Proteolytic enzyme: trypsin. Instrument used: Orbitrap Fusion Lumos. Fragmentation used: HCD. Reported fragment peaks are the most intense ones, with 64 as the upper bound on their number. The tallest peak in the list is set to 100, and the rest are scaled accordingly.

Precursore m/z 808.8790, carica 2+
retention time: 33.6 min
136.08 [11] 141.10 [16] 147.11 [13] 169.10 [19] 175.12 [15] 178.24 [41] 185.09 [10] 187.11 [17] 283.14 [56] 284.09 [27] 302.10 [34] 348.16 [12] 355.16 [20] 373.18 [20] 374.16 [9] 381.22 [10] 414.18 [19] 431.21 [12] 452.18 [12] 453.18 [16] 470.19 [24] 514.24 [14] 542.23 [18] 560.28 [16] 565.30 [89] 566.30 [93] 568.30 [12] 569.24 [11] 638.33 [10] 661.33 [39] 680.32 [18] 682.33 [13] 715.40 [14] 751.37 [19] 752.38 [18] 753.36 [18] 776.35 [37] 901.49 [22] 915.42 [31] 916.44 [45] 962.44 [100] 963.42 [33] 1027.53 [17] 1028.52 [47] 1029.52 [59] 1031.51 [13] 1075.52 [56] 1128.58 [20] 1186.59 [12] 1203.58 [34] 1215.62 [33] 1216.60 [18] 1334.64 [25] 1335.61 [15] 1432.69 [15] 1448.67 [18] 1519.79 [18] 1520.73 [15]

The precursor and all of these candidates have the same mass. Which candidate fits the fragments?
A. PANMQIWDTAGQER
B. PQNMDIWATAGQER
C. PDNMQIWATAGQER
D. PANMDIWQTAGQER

Answer: A (PANMQIWDTAGQER). In terms of matched b and y ions, the counts are 13 for A, 4 for B, 4 for C and 9 for D.

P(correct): 0.99
Ion assignments: a2 at 141.10, b2 at 169.10, y1 at 175.12, b3 at 283.14, b4 at 414.18, b5 at 542.23, y5 at 560.28, y6 at 661.33, y7 at 776.35, y8 at 962.44, y9 at 1075.52, y10 at 1203.58, y11 at 1334.64, y12 at 1448.67